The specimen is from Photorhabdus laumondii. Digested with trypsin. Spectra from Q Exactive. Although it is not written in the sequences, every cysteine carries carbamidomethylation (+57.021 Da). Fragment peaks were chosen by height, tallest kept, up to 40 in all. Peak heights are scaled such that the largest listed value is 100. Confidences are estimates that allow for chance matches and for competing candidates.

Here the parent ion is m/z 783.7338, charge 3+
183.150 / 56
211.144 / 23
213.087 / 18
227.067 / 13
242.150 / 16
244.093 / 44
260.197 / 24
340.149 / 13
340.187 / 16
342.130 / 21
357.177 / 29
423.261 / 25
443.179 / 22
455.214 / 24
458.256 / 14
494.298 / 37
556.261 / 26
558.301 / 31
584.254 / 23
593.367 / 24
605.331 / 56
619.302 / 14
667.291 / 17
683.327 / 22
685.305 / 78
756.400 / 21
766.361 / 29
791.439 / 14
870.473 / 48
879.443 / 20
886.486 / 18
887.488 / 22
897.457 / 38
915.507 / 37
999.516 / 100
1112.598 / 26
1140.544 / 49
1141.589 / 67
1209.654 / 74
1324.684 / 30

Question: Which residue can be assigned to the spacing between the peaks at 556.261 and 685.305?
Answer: The spacing comes out at 129.044. That corresponds to glutamate (E), residue mass 129.043.

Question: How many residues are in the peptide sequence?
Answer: Peptide length = 20 residues.

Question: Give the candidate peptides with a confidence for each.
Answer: TPDELEVLQDPIENYVAYLK
Assignment confidence: high

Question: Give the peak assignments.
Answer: 260.197 -> y2; 423.261 -> y3; 494.298 -> y4; 593.367 -> y5; 870.473 -> y7; 999.516 -> y8; 1112.598 -> y9; 1209.654 -> y10; 605.331 -> y10 2+; 1324.684 -> y11; 443.179 -> b4; 556.261 -> b5; 685.305 -> b6; 897.457 -> b8; 1140.544 -> b10; 667.291 -> b6-H2O; 766.361 -> b7-H2O; 879.443 -> b8-H2O; 183.150 -> internal PI-CO; 211.144 -> internal PI; 213.087 -> internal PD; 242.150 -> internal LQ; 244.093 -> internal QD; 340.187 -> internal PIE; 342.130 -> internal PDE; 357.177 -> internal LQD; 455.214 -> internal PDEL; 584.254 -> internal PDELE; 683.327 -> internal PDELEV

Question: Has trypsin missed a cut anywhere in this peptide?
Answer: No.